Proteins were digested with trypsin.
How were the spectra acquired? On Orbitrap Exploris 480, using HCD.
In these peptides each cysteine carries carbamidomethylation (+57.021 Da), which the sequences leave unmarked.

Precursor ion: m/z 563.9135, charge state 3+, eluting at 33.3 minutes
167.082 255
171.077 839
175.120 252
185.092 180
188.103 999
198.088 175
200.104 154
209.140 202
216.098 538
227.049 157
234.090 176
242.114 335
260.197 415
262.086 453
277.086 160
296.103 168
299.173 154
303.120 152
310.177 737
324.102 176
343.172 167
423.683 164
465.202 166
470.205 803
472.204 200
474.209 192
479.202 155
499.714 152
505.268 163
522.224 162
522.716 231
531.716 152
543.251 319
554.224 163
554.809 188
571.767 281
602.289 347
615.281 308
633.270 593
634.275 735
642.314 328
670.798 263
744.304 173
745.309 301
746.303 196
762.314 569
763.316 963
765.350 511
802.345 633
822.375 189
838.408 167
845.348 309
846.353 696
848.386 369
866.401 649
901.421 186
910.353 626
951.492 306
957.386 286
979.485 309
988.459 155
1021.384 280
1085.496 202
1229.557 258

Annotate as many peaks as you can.
175.120 [y_1 +R], 642.314 [y_5], 802.345 [y_6 +C], 901.421 [y_7 +V], 988.459 [y_8 +S], 1085.496 [y_9 +P], 543.251 [y_9 2+], 571.767 [y_10 2+ +G], 1229.557 [y_11 +S], 615.281 [y_11 2+], 262.086 [b_2 +TC], 670.798 [y_12-NH3 2+], 234.090 [a_2]

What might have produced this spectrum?
TCAQSGPSVCHMQAR
How sure: almost certain, 99%

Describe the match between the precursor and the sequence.
Computed m/z 563.9133, giving +0.3 ppm error.

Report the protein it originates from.
Nidogen (100286769, A0A8R2G7Q2), residues 266 to 280.

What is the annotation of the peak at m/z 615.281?
The ion observed at m/z 615.281 is y_11 2+. It represents the last 11 residues (SGPSVCHMQAR), charge 2+.